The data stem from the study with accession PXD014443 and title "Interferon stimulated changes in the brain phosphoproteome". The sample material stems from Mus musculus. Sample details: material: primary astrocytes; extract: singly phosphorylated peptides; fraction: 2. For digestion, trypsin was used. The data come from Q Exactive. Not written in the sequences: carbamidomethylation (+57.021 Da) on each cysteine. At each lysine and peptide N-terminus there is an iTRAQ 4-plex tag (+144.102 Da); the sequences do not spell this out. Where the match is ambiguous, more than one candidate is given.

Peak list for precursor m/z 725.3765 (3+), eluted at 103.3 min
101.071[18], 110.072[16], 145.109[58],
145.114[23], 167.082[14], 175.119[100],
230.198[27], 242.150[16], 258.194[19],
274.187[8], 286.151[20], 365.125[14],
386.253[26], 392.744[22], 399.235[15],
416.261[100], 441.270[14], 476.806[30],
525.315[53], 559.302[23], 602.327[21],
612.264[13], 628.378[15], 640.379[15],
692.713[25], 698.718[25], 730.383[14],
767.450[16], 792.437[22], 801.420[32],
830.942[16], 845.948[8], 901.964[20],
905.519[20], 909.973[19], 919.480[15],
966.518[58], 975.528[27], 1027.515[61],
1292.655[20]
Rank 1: LQLERPVS[Phospho]PEAQADLQR
Match confidence: almost certain, 99%
Lower-ranked matches: nothing close
Formula: C87[13C]3H153N27[15N]O32P; Matched intensity: 69%; Bond coverage: 11 of 16; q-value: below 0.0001; Source protein: NHS-like protein 3 (Nhsl3, A2A7S8); Taxon: Mus musculus; Measured neutral mass: 2173.108 Da
Ions assigned:
101.071 imm Q
145.109 cleaved tag
175.119 y1
230.198 a1
242.150 internal-QL
258.194 b1
286.151 y2-NH3
386.253 b2
392.744 b5++
399.235 y3-NH3
416.261 y3
441.270 b6++
525.315 b8-H3PO4++
602.327 y5
612.264 internal-PEAQAD
628.378 b4
692.713 precursor-H3PO4+++
730.383 y6
767.450 b5-NH3
801.420 y7
830.942 b14-H3PO4++
845.948 y15-H3PO4++
909.973 y16-H3PO4++
1027.515 y9
1292.655 y12-H3PO4